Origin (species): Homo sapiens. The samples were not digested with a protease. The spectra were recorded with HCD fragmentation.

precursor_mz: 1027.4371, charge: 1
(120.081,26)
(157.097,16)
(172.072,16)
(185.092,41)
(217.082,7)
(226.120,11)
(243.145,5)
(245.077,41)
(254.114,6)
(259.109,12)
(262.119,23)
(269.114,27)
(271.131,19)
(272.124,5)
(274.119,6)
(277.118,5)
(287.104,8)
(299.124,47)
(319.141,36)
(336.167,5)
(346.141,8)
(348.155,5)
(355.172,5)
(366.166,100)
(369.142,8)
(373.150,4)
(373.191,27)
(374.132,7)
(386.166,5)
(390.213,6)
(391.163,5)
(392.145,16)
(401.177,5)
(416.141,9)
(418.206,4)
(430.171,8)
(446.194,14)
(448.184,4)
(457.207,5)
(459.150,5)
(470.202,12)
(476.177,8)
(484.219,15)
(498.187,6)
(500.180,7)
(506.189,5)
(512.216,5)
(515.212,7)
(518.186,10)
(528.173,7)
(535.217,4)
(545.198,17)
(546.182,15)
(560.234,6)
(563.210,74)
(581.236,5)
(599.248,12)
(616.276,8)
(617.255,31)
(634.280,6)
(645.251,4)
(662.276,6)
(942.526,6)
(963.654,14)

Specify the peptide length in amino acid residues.
Its length is 9 residues.

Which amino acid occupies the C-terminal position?
Tyrosine, written Y.

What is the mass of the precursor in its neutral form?
By the relation M = (m/z − 1.00728) × 1, M is 1026.430 Da.

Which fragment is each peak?
269.114 → y2 +SY
366.166 → y3 +P
245.077 → b2 +DE
392.145 → b3 +F
506.189 → b4 +N
563.210 → b5 +G
662.276 → b6 +V
348.155 → y3-H2O
545.198 → b5-H2O
546.182 → b5-NH3
645.251 → b6-NH3
217.082 → a2
535.217 → a5
634.280 → a6
319.141 → int FNG
373.150 → int EFN-H2O
391.163 → int EFN
418.206 → int FNGV
448.184 → int EFNG
120.081 → imm(F)

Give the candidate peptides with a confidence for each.
DEFNGVPSY
Posterior probability: 0.99

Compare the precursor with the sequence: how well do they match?
Taking 1027.4367 as the calculated m/z, the error equals +0.4 ppm.